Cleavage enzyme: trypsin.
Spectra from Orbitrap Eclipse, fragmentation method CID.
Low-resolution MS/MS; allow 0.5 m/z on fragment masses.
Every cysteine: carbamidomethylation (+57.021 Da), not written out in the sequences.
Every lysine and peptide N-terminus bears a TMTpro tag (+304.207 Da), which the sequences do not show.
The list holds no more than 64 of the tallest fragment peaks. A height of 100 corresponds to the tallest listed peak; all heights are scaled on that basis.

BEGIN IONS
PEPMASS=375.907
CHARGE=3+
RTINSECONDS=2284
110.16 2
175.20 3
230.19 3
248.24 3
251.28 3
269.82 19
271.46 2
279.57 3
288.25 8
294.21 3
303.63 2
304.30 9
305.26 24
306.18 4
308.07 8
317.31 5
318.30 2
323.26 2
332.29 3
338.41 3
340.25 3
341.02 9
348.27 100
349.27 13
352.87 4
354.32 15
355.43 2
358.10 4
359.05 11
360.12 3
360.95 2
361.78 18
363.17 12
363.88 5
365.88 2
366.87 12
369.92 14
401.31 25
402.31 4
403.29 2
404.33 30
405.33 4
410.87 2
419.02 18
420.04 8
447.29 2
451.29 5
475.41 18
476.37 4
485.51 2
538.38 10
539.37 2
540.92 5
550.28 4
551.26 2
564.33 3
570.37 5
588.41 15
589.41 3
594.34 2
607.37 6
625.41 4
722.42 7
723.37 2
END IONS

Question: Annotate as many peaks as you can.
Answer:
175.20  y1 +R
288.25  y2 +L
401.31  y3 +L
538.38  y4 +H
269.82  y4++
625.41  y5 +S
722.42  y6 +P
361.78  y6++
404.33  b1 +V
588.41  b3 +PS
363.17  b4++ +H
304.30  y5-H2O++
570.37  b3-H2O
354.32  b4-H2O++
369.92  precursor-H2O+++
110.16  imm. H
402.31  y3 isotope
405.33  b1 isotope
539.37  y4 isotope
589.41  b3 isotope
723.37  y6 isotope

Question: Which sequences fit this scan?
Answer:
#1 VPSHLLR - 99%